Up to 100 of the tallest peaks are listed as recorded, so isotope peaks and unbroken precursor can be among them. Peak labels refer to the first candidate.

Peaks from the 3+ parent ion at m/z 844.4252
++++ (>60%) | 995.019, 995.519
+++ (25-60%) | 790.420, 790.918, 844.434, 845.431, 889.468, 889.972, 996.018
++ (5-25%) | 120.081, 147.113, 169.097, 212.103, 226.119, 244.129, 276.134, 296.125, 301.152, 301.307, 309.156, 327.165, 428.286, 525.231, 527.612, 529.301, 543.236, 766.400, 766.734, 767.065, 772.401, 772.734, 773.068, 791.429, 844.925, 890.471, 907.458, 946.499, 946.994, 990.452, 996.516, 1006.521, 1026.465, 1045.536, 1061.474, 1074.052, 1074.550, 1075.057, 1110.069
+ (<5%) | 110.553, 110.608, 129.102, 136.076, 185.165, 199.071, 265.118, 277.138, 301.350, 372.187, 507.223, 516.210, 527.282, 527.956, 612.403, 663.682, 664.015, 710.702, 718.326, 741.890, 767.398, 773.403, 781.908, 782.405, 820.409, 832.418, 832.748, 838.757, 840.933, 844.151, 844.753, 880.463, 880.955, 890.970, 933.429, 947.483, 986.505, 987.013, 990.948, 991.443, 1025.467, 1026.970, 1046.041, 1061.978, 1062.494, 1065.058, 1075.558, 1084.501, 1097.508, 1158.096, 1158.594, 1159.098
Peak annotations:
* 741.89 = y(14)++
* 790.42 = y(15)++ +P
* 840.93 = y(16)++ +T
* 889.47 = y(17)++ +P
* 946.50 = y(18)++ +N
* 995.02 = y(19)++ +P
* 1045.54 = y(20)++ +T
* 1074.05 = y(21)++ +G
* 1158.10 = y(23)++ +PA
* 772.40 = y(23)+++
* 543.24 = b(6)
* 781.91 = y(15)-NH3++
* 832.42 = y(16)-NH3++
* 880.46 = y(17)-H2O++
* 880.96 = y(17)-NH3++
* 986.51 = y(19)-NH3++
* 1065.06 = y(21)-H2O++
* 199.07 = b(2)-H2O
* 296.13 = b(3)-H2O
* 525.23 = b(6)-H2O
* 169.10 = internal-PA
* 212.10 = internal-PN
* 226.12 = internal-PAG
* 244.13 = internal-SVG
* 301.15 = internal-SVGG
* 309.16 = internal-PNP
* 327.17 = internal-PAGT
* 772.73 = y(23)+++ 13C
* 773.07 = y(23)+++ 13C2
* 773.40 = y(23)+++ 13C3
* 782.41 = y(15)-NH3++ 13C
* 790.92 = y(15)++ 13C
* 889.97 = y(17)++ 13C
* 890.47 = y(17)++ 13C2
* 890.97 = y(17)++ 13C3
* 946.99 = y(18)++ 13C
* 987.01 = y(19)-NH3++ 13C
* 995.52 = y(19)++ 13C
* 996.02 = y(19)++ 13C2
* 996.52 = y(19)++ 13C3
* 1046.04 = y(20)++ 13C
* 1074.55 = y(21)++ 13C
* 1075.06 = y(21)++ 13C2
* 1075.56 = y(21)++ 13C3
* 1158.59 = y(23)++ 13C
* 1159.10 = y(23)++ 13C2
Hits:
1. ESPAGTPNPTPPSSPSVGGVPWRTR | 0.99
Modifications: none
Mass error: -1.1 ppm
Intensity explained: 67%
From protein: Serine/threonine-protein kinase BRSK2 (Brsk2, Q69Z98)
Position in protein: 455-479
Species: Mus musculus
Stretches of unproven order: E1-S2, P3-A4, P12-R25

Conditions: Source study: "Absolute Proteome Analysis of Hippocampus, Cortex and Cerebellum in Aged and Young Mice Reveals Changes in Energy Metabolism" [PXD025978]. Sample origin: Mus musculus. The proteins underwent trypsin digestion. Tandem mass spectra were obtained on Q Exactive HF by means of HCD fragmentation.